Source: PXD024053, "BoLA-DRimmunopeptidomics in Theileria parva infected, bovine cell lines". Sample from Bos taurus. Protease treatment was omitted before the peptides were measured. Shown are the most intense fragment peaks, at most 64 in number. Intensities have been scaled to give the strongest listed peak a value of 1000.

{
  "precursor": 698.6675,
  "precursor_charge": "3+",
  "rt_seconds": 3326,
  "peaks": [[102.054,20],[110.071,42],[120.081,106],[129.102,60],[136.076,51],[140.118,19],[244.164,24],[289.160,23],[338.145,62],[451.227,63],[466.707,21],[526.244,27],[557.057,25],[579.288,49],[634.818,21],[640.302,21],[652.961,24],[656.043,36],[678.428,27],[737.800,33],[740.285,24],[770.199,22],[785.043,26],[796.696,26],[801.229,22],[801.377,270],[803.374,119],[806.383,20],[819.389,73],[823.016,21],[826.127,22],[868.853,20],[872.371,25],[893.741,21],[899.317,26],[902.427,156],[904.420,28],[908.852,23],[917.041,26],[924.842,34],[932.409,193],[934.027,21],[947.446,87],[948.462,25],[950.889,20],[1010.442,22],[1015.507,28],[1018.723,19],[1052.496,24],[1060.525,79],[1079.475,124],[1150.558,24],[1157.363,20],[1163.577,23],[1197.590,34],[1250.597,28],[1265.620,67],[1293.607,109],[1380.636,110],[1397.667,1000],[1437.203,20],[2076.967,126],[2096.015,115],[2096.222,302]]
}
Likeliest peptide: GPRAEEYEFLTPMEEAPK
Confidence in the match: 0.90
Modified residues: none
Chemical formula: C93H140N22O31S
Calculated monoisotopic mass: 2092.9776 Da
Error: +1.5 ppm
Matched intensity: 29%
Order taken from the database: G1-E6, Y7-E8, P12-A16, P17-K18
Ion assignments: Imm-E (102.054), Imm-F (120.081), y1-H2O (129.102), Imm-Y (136.076), y2 (244.164), b8 2+ (466.707), b6 (640.302), y7 (801.377), y8 (902.427), b8 (932.409), y9 (1015.507), b9 (1079.475), a11 (1265.620), b11 (1293.607)